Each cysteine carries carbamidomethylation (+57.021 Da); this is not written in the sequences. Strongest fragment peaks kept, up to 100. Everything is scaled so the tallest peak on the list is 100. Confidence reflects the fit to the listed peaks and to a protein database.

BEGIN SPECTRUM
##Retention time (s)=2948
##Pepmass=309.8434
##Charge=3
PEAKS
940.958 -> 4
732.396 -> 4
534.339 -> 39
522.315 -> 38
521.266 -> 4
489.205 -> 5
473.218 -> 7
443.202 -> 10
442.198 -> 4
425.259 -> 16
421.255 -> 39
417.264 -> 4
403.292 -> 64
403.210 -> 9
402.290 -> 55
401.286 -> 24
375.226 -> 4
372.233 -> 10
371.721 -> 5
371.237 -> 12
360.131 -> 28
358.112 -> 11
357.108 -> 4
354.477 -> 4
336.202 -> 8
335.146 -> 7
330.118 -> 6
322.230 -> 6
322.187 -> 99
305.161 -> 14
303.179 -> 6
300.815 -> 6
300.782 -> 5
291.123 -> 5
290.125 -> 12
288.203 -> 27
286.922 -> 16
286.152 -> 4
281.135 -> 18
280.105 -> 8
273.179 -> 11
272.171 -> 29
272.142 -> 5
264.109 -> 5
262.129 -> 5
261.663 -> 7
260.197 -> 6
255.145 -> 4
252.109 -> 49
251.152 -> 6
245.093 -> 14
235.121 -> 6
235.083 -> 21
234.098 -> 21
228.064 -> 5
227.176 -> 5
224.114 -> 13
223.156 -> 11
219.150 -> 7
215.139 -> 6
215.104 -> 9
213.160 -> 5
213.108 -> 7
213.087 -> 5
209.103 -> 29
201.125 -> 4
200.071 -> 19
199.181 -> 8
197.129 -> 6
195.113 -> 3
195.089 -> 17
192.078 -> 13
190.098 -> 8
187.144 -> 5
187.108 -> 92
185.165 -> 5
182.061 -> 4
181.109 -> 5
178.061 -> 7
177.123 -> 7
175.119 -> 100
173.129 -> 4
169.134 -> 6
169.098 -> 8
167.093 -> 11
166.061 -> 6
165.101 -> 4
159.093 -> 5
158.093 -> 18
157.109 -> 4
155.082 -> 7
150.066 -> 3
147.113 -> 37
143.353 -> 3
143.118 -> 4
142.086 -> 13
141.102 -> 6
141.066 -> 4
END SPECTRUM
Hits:
1) NAAHIVFR (99%)
Theoretical neutral mass: 926.5086 Da
Mass error: -0.3 ppm
Bond coverage: 6 of 7
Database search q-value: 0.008
Species: Rattus norvegicus
Residues the ladder does not order: N1-A2
Ions assigned: y1-H2O 157.109 | a2 158.093 | y1 175.119 | y2-NH3 305.161 | y2 322.187 | y5(2+) 336.202 | y6(2+) 371.721 | y3 421.255 | y4 534.339

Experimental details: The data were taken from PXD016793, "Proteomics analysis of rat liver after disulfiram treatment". Source organism: Rattus norvegicus. Experimental condition: strain: Sprague-Dawley; material: liver; treatment: none (standard diet alone); dose: 0 mg/kg body weight; medium: standard diet; time: 12 weeks. The proteins had been digested by trypsin. Instrument and fragmentation method: Q Exactive, HCD.